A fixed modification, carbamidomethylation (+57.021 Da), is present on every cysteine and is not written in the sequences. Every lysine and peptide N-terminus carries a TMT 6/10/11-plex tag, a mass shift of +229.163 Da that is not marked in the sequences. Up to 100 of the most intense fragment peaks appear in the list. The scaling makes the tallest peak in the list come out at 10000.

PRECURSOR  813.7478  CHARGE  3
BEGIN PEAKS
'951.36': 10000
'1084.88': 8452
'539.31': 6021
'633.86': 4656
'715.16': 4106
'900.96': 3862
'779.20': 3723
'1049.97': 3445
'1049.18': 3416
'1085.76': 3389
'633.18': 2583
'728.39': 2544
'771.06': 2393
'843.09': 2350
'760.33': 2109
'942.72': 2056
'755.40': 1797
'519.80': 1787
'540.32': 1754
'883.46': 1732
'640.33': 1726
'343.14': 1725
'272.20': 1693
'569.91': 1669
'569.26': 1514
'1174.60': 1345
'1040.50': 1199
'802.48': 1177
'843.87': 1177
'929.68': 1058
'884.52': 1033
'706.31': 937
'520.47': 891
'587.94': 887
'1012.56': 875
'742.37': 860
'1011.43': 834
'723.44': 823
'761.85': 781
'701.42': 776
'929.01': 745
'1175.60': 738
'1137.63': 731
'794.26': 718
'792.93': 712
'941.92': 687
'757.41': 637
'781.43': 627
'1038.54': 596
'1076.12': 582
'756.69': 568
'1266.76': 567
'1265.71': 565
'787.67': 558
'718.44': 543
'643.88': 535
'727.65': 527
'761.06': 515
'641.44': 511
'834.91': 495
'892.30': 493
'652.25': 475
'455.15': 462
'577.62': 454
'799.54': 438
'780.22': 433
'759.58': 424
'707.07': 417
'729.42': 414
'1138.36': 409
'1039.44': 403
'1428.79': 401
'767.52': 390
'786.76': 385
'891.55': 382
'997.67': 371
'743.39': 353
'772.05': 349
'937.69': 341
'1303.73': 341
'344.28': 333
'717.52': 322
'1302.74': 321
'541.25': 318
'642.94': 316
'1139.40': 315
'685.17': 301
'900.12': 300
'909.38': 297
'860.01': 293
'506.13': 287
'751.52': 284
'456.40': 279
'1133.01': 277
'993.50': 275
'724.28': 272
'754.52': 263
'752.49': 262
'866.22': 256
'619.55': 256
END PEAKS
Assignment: LHQDWEVQYQQDTPVAPR
ID confidence: 0.99
Formula: C106[13C]4H164N29[15N]O33 | Precursor error: +1.4 ppm | Protein match: Protein YIF1B (YIF1B, Q5BJH7) | Residues: 132-149 | Taxon: Homo sapiens | Termini: one end was not made by the enzyme
Fragment ions: 272.20 is y2 | 343.14 is y3 | 519.80 is b6++ | 539.31 is y5 | 540.32 is y5 iso1 | 569.26 is b7++ | 587.94 is y10++ | 633.18 is b8++ | 640.33 is y6 | 641.44 is y6 iso1 | 701.42 is y12++ | 715.16 is b9++ | 723.44 is b4 | 724.28 is b4 iso1 | 755.40 is y7 | 779.20 is b10++ | 843.09 is b11++ | 883.46 is y8 | 884.52 is y8 iso1 | 909.38 is b5 | 951.36 is b13++ | 993.50 is y9-H2O | 1011.43 is y9 | 1038.54 is b6 | 1039.44 is b6 iso1 | 1049.18 is b15++ or y17++ | 1084.88 is b16++ | 1133.01 is b17++ | 1137.63 is b7 | 1174.60 is y10 | 1175.60 is y10 iso1 | 1265.71 is b8 | 1266.76 is b8 iso1 | 1302.74 is y11 | 1428.79 is b9

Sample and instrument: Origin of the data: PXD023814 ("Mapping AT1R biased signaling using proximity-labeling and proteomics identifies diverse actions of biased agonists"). Taxonomy: Homo sapiens. Protein digestion was performed with trypsin. For these spectra the fragmentation method was CID. Fragment tolerance: 0.5 m/z.